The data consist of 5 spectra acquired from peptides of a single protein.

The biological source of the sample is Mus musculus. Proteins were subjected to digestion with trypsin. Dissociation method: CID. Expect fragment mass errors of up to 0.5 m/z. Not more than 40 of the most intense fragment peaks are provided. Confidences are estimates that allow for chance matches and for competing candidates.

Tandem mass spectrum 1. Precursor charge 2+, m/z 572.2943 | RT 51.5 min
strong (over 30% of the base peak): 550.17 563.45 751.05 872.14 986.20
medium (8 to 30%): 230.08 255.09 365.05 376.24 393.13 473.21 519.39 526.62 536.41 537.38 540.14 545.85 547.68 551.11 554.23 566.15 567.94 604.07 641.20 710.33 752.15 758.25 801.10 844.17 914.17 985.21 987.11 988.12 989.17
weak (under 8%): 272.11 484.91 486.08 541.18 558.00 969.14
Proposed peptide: (+229.16)-YFTC(+57.02)APR
Assignment confidence: 0.99
Assignments: {"272.11": "y2", "365.05": "a1", "376.24": "y6++", "393.13": "b1", "484.91": "y4-H2O", "486.08": "y4-NH3", "540.14": "b2", "541.18": "b2 13C", "563.45": "precursor-H2O++", "604.07": "y5", "641.20": "b3", "751.05": "y6", "752.15": "y6 13C", "801.10": "b4", "872.14": "b5", "969.14": "b6"}

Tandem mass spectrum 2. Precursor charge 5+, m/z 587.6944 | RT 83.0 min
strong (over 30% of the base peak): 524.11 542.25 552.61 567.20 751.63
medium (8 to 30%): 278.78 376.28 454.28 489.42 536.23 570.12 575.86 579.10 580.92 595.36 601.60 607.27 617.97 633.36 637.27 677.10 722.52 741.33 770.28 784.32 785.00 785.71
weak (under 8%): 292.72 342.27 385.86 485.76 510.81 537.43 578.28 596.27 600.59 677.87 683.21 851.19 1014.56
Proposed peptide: (+229.16)-GC(+57.02)HVNDRDGLTDMTLLHYAC(+57.02)K(+229.16)
Assignment confidence: 0.99
Assignments: {"292.72": "b3++", "342.27": "b4++", "376.28": "y1", "385.86": "y4++", "454.28": "y5++", "485.76": "b11+++", "510.81": "y6++", "524.11": "b12+++", "536.23": "y2", "601.60": "b14+++", "607.27": "y3", "617.97": "y8++", "677.10": "b10++ or b16+++", "683.21": "b4", "722.52": "b17+++", "741.33": "y10++", "751.63": "y17+++", "770.28": "y4", "785.71": "b12++", "851.19": "b13++", "1014.56": "b16++"}

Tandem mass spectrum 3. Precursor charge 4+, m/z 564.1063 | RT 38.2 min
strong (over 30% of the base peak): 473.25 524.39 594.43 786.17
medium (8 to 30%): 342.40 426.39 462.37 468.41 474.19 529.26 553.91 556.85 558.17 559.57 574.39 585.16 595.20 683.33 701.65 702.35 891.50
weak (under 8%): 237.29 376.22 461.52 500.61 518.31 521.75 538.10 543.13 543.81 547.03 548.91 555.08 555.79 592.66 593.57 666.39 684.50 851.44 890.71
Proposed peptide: (+229.16)-QK(+229.16)PVVHPSAPAPLPK(+229.16)
Assignment confidence: 0.99
Assignments: {"237.29": "y2++", "342.40": "y4++", "376.22": "y1", "426.39": "y6++", "468.41": "b9+++", "473.25": "y2", "474.19": "y2 13C", "524.39": "b11+++", "553.91": "y9++", "556.85": "b12+++", "559.57": "precursor-H2O++++", "574.39": "b6++", "594.43": "b13+++", "683.33": "y4", "684.50": "y4 13C", "702.35": "b9++", "786.17": "b11++", "851.44": "y6", "891.50": "b13++"}

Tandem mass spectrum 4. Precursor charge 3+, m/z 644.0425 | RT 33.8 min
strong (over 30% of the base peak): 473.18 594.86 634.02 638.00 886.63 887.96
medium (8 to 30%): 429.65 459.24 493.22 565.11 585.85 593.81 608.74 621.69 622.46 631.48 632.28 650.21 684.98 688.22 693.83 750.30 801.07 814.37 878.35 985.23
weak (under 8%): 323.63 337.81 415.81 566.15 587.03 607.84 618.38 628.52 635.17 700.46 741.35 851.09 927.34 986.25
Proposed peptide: (+229.16)-K(+229.16)SPSSPSLGSLQQR
Assignment confidence: 0.99
Assignments: {"337.81": "b2++", "429.65": "b4++", "473.18": "b5++", "493.22": "y9++", "565.11": "b7++", "621.69": "b8++", "628.52": "y12++", "638.00": "precursor-H2O+++", "650.21": "b9++", "684.98": "b10-H2O++", "688.22": "y6", "693.83": "b10++", "741.35": "b11-H2O++", "750.30": "b11++", "801.07": "y7", "814.37": "b12++", "878.35": "b13++", "927.34": "b5-H2O", "985.23": "y9", "986.25": "y9 13C"}

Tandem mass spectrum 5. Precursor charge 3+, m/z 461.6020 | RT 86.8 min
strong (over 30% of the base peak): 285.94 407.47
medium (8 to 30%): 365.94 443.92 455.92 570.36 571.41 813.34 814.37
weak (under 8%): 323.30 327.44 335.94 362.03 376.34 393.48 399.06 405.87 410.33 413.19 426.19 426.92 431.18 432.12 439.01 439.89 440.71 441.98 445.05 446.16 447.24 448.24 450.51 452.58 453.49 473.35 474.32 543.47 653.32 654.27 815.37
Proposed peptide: (+229.16)-YFIC(+57.02)PPK(+229.16)
Assignment confidence: 0.98
Assignments: {"285.94": "y3++", "365.94": "y4++", "376.34": "y1", "407.47": "b4++", "473.35": "y2", "474.32": "y2 13C", "570.36": "y3", "571.41": "y3 13C", "653.32": "b3", "654.27": "b3 13C", "813.34": "b4", "814.37": "b4 13C"}

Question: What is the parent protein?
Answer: CAP-Gly domain-containing linker protein 3 (Clip3, B9EHT4).

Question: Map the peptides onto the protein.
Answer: QKPVVHPSAPAPLPK (39-53), GCHVNDRDGLTDMTLLHYACK (107-127), YFICPPK (344-350), KSPSSPSLGSLQQR (398-411), YFTCAPR (466-472).

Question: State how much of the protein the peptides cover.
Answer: Of the 547 residues in the protein, the peptides cover 64, or 12%.